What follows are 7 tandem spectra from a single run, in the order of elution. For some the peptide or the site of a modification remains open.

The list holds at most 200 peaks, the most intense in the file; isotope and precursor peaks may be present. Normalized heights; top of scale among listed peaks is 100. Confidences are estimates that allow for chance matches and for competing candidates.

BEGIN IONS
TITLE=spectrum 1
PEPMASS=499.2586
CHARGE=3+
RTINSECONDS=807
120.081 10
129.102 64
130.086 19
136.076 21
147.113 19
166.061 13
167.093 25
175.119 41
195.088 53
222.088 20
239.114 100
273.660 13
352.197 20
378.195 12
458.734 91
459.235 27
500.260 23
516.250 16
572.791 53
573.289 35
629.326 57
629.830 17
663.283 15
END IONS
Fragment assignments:
mz,ion
175.119,y1
273.660,y4++
458.734,y8++
516.250,y9++
572.791,y10++
629.326,y11++
239.114,b2
352.197,b3
378.195,y6-NH3++
459.235,y8++ isotope
573.289,y10++ isotope
629.830,y11++ isotope
Top hit: THILDGSPENTRR (high)

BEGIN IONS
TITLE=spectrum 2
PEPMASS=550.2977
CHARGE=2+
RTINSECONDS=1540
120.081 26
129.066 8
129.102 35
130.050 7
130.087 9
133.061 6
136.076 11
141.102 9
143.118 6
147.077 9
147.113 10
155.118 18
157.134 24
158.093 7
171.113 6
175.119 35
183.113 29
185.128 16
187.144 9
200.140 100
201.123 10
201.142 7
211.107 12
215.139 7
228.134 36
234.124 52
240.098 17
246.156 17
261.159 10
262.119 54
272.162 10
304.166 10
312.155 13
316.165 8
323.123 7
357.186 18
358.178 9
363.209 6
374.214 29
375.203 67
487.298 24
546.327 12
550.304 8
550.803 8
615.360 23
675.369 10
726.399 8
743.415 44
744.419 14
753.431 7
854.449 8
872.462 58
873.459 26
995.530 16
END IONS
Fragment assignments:
mz,ion
175.119,y1
246.156,y2
374.214,y3
487.298,y4
615.360,y5
743.415,y6
872.462,y7
228.134,b2
158.093,y1-NH3
357.186,y3-NH3
211.107,b2-NH3
200.140,a2
201.142,a2 isotope
744.419,y6 isotope
873.459,y7 isotope
Top hit: NLEQQIQAR (high)

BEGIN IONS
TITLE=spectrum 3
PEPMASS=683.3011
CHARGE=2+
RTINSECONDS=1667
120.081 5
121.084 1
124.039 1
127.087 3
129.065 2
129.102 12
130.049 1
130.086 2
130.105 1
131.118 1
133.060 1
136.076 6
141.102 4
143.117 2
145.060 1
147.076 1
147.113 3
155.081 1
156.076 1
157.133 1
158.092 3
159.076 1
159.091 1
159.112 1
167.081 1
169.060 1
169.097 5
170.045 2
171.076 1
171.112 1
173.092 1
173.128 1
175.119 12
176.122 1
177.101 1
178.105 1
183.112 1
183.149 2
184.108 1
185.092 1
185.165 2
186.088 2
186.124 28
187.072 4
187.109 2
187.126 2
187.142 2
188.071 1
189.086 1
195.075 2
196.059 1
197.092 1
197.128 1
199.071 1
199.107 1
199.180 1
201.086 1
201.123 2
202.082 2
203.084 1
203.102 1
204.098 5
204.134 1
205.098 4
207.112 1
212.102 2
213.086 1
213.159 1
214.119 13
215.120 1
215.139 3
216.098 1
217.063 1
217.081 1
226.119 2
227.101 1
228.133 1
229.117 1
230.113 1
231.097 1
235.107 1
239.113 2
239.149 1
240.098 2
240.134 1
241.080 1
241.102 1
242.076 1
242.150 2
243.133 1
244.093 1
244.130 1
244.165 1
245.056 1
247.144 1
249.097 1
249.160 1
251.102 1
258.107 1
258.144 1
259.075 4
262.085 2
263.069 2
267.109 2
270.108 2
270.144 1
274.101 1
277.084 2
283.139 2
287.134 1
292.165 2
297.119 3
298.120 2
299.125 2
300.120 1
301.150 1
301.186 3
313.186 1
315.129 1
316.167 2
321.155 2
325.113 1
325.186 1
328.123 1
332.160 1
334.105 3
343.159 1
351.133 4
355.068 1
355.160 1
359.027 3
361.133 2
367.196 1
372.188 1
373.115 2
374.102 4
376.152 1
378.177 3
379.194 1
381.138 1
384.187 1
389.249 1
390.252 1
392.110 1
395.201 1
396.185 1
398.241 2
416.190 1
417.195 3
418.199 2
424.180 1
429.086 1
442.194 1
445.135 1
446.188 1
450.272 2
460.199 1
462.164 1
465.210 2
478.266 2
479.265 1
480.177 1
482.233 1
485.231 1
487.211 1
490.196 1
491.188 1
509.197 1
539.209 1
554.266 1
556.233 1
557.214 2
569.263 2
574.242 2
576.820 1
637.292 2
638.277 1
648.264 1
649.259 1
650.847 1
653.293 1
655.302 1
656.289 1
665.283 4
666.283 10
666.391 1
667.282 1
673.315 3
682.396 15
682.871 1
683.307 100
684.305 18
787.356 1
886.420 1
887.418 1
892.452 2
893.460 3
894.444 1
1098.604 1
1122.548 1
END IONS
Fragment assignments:
mz,ion
204.098,y2
351.133,y3
480.177,y4
214.119,b2
301.150,b3
574.242,b6
673.315,b7
787.356,b8
886.420,b9
186.088,y2-H2O
187.072,y2-NH3
287.134,y3-CH4SO
334.105,y3-NH3
462.164,y4-H2O
197.092,b2-NH3
283.139,b3-H2O
384.187,b4-H2O
442.194,b5-NH3
556.233,b6-H2O
557.214,b6-NH3
655.302,b7-H2O
656.289,b7-NH3
186.124,a2
274.101,int TGD
313.186,int VNV
343.159,int NVE
361.133,int STGD
376.152,int VEM(+15.99)
490.196,int NVEM(+15.99)
187.126,a2 isotope
215.120,b2 isotope
887.418,b9 isotope
Top hit: NVSTGDVNVEM(+15.99)NA (high)

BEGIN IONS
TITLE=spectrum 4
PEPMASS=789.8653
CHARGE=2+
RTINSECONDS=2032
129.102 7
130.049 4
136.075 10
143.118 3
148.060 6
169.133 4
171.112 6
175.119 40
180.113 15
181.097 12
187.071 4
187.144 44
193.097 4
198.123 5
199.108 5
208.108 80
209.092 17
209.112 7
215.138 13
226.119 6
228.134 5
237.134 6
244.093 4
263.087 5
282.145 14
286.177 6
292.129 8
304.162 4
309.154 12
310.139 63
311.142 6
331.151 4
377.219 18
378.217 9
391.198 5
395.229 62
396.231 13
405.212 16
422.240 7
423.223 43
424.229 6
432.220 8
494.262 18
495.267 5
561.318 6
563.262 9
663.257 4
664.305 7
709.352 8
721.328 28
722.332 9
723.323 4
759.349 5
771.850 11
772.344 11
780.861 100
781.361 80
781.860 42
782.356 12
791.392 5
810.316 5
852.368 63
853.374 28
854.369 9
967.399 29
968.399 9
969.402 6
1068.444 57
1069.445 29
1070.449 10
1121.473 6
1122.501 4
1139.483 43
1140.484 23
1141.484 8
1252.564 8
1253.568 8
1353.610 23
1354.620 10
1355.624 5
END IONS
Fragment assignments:
mz,ion
175.119,y1
304.162,y2
432.220,y3
563.262,y4
664.305,y5
721.328,y6
852.368,y7
967.399,y8
1068.444,y9
1139.483,y10
1252.564,y11
1353.610,y12
226.119,b2
1121.473,y10-H2O
208.108,b2-H2O
209.092,b2-NH3
309.154,b3-H2O
310.139,b3-NH3
422.240,b4-H2O
423.223,b4-NH3
494.262,b5-NH3
709.352,b7-H2O
198.123,a2
780.861,prec-H2O++
171.112,int PT-CO
181.097,int PT-H2O
187.144,int TL-CO
199.108,int PT
215.138,int TL
286.177,int TLA
209.112,b2-H2O isotope
311.142,b3-NH3 isotope
424.229,b4-NH3 isotope
495.267,b5-NH3 isotope
722.332,y6 isotope
781.361,prec-H2O++ isotope
781.860,prec-H2O++ 2nd isotope
782.356,prec-H2O++ 3rd isotope
853.374,y7 isotope
854.369,y7 2nd isotope
968.399,y8 isotope
969.402,y8 2nd isotope
1069.445,y9 isotope
1070.449,y9 2nd isotope
1140.484,y10 isotope
1141.484,y10 2nd isotope
1253.568,y11 isotope
1354.620,y12 isotope
1355.624,y12 2nd isotope
Top hit: QPTLATDMGTMQER (high)

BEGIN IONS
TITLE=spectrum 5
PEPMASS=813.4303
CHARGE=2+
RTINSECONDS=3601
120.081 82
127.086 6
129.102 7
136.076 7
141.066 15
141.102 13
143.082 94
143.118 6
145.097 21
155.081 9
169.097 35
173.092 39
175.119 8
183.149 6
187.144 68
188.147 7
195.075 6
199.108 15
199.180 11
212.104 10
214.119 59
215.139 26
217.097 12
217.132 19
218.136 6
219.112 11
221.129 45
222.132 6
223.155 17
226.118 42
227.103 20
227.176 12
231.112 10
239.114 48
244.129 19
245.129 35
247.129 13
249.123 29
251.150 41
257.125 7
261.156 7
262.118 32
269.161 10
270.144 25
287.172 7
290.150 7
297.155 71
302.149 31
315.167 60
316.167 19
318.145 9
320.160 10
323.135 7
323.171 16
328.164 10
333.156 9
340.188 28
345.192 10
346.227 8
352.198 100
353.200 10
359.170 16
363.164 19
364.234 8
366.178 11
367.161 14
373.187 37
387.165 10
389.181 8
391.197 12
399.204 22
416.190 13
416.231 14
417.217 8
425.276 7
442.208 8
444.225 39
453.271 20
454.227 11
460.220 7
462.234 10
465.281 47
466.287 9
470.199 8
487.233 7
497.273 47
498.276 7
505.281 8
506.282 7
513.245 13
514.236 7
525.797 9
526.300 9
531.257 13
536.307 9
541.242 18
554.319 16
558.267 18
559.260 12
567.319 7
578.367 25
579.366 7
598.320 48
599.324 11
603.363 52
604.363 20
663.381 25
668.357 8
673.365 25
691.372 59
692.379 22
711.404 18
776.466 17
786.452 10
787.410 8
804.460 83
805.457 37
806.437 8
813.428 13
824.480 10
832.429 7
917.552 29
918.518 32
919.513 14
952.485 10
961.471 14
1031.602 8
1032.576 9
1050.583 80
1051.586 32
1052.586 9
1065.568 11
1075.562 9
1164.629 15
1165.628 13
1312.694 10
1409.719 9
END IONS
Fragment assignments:
mz,ion
247.129,y2
497.273,y4
598.320,y5
711.404,y6
824.480,y7
1050.583,y9
525.797,y9++
1164.629,y10
143.082,b2
214.119,b3
315.167,b4
462.234,b5
1032.576,y9-H2O
297.155,b4-H2O
444.225,b5-H2O
558.267,b6-H2O
287.172,a4
813.428,prec++
226.118,int AAT-H2O
244.129,int AAT
302.149,int ATF-H2O
320.160,int ATF
340.188,int PEL
352.198,int ITH
359.170,int FNP
363.164,int TFN
364.234,int HIL
391.197,int AATF
453.271,int PELI
454.227,int NPEL
460.220,int TFNP
465.281,int LITH
554.319,int PELIT
120.081,F immonium
353.200,int ITH isotope
466.287,int LITH isotope
498.276,y4 isotope
526.300,y9++ isotope
599.324,y5 isotope
1051.586,y9 isotope
1052.586,y9 2nd isotope
1165.628,y10 isotope
Top hit: AAATFNPELITHILD (high)

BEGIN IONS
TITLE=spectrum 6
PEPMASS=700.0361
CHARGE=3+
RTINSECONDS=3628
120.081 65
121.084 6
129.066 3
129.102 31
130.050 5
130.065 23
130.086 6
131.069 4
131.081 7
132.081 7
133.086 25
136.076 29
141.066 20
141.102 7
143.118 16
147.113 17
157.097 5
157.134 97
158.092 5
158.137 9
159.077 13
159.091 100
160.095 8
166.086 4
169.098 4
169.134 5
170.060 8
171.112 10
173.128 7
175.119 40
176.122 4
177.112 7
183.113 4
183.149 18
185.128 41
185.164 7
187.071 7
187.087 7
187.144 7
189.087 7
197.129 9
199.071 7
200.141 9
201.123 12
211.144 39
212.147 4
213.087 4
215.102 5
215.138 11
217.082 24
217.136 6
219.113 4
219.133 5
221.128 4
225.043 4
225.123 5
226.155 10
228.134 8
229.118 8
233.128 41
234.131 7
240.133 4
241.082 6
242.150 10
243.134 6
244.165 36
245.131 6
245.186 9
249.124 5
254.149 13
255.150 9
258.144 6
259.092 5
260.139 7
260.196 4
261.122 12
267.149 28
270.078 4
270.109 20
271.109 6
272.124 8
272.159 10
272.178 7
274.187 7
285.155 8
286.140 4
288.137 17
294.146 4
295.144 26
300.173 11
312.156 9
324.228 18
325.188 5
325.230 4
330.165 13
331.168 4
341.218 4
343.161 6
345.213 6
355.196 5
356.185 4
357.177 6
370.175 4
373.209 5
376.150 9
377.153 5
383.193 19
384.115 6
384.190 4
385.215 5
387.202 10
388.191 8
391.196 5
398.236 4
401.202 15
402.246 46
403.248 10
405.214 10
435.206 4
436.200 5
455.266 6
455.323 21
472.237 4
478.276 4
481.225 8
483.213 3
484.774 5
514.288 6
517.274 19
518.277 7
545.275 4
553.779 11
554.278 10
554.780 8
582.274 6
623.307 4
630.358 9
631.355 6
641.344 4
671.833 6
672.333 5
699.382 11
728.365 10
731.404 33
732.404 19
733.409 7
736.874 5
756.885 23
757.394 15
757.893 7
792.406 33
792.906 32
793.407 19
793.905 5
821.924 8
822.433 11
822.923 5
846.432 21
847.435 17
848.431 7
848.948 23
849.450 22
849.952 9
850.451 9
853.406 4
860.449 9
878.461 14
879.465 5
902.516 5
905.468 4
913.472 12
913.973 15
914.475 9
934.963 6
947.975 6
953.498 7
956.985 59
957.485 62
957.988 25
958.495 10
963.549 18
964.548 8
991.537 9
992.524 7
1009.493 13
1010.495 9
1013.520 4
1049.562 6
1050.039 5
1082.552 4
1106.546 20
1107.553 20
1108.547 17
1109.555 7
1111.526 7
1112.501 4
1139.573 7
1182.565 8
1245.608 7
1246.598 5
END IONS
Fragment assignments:
mz,ion
147.113,y1
244.165,y2
345.213,y3
953.498,y8
1082.552,y9
1245.608,y10
623.307,y10++
736.874,y12++
821.924,y14++
878.461,y15++
157.097,b2
272.124,b3
343.161,b4
130.086,y1-NH3
226.155,y2-H2O
905.468,y16-NH3++
129.102,a2
136.076,Y immonium
822.433,y14++ isotope
Top hit: GVDALGLNIYEHDDKLTPK (medium)

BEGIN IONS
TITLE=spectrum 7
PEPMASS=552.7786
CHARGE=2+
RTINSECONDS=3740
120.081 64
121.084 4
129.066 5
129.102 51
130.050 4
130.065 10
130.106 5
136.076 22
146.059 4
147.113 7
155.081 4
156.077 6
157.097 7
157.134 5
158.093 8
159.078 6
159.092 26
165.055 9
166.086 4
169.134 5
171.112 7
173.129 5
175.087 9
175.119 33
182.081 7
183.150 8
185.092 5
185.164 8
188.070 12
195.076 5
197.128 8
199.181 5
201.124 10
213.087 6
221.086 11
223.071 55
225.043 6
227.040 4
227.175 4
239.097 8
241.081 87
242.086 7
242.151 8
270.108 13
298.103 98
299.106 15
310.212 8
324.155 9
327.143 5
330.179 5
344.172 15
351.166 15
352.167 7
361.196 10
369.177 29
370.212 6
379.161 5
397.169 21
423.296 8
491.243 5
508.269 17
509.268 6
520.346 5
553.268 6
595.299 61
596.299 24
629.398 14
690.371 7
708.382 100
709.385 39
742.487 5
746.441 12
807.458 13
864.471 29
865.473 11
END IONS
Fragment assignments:
mz,ion
175.119,y1
361.196,y2
508.269,y3
595.299,y4
708.382,y5
807.458,y6
864.471,y7
241.081,b2
298.103,b3
397.169,b4
158.093,y1-NH3
344.172,y2-NH3
491.243,y3-NH3
690.371,y5-H2O
223.071,b2-H2O
379.161,b4-H2O
213.087,a2
270.108,a3
369.177,a4
129.102,int GV-CO
157.097,int GV
173.129,int LS-CO
201.124,int LS
120.081,F immonium
159.092,W immonium
121.084,F immonium isotope
130.106,int GV-CO isotope
242.086,b2 isotope
299.106,b3 isotope
509.268,y3 isotope
596.299,y4 isotope
709.385,y5 isotope
865.473,y7 isotope
Top hit: EQ(-17.03)GVLSFWR (medium)

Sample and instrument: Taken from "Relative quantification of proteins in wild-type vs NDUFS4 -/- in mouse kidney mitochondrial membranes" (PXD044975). Derived from Mus musculus. The study examines how loss of complex I subunit NDUFS4, in a mouse model of Leigh syndrome, affects complex I structure, assembly and function. This dataset gives label-free relative quantification of proteins in kidney mitochondrial membranes from wild-type and ndufs4 knockout littermates, with repeated injections of one sample per genotype. Conditions of this sample: material: kidney mitochondrial membranes; genotype: wild type; health: healthy; time: age 4-5 weeks. Digestion: trypsin. Fragment spectra were generated by HCD and measured on Q Exactive HF.